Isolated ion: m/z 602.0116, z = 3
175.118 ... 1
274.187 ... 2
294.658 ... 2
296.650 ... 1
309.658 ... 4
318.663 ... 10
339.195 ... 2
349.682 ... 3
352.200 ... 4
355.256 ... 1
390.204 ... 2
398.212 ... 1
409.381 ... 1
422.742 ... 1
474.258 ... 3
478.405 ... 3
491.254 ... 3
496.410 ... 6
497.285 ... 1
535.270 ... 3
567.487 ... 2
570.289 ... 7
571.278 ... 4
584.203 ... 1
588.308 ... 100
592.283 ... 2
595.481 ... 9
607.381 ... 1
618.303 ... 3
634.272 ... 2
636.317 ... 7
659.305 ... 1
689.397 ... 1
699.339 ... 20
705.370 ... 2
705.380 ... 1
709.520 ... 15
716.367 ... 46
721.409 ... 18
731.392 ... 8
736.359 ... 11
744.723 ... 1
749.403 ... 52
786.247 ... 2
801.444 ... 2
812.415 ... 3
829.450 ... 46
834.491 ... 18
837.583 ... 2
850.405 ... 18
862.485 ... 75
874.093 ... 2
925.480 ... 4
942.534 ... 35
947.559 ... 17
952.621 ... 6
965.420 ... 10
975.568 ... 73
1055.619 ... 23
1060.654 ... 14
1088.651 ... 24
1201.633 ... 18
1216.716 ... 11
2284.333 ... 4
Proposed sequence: (+42.01)-AQRHTIILIQPTTNR
Est. probability: 99%
Modifications: acetylation on the N-terminus | Matched intensity: 78% | Bond coverage: 11 of 14 | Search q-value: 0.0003 | Protein: Enhancer of rudimentary homolog (LOC112292908, A9TCW8) | Protein positions: 2-16 | Taxon: Physcomitrium patens | Precursor neutral mass: 1803.013 Da | Stretches of unproven order: A1-R3, T13-N14
What each peak is: 175.118 y1; 294.658 y5 2+; 309.658 b5-H2O 2+; 318.663 b5 2+; 349.682 y6-H2O 2+; 390.204 y3; 398.212 b3; 422.742 b7-H2O 2+; 491.254 y4; 535.270 b4; 571.278 y5-NH3; 588.308 y5; 618.303 b5-H2O; 636.317 b5; 699.339 y6-NH3; 716.367 y6; 721.409 a6; 731.392 b6-H2O; 749.403 b6; 812.415 y7-NH3; 829.450 y7; 834.491 a7; 862.485 b7; 942.534 y8; 975.568 b8; 1055.619 y9; 1060.654 a9; 1088.651 b9; 1216.716 b10

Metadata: Sample source (organism): Physcomitrium patens. Digestion of the proteins employed trypsin. The mass spectrometer used for acquisition was LTQ Orbitrap Velos.